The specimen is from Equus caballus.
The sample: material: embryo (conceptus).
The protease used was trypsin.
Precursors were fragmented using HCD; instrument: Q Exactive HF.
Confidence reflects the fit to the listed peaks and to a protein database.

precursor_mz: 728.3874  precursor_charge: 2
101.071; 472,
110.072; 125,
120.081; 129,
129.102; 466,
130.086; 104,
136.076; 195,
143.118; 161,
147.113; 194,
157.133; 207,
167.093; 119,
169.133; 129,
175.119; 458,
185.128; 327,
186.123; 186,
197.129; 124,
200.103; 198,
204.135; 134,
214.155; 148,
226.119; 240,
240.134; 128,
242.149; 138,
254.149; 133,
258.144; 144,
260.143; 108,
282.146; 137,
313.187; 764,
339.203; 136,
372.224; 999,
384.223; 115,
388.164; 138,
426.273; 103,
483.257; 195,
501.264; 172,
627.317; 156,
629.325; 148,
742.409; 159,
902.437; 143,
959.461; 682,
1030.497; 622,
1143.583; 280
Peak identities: {"101.071": "imm(Q)", "129.102": "y1-H2O", "130.086": "y1-NH3", "147.113": "y1", "157.133": "a2", "185.128": "b2", "200.103": "AQ internal", "214.155": "QL-CO internal", "226.119": "PQ internal", "242.149": "QL internal", "258.144": "y2-NH3", "313.187": "b3", "372.224": "y3", "384.223": "AQLA internal", "426.273": "b4", "483.257": "y4-H2O", "501.264": "y4", "627.317": "y11-H2O²⁺", "629.325": "y5", "742.409": "y6", "902.437": "y7", "959.461": "y8", "1030.497": "y9", "1143.583": "y10"}
Sequences that fit:
1. LAQLAGC(+57.02)LQEPQK (prob. 99%)
Molecular formula: C62H106N18O20S | Intensity explained: 74% | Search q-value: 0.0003 | Order not shown by the fragments: L1-A2, P11-Q12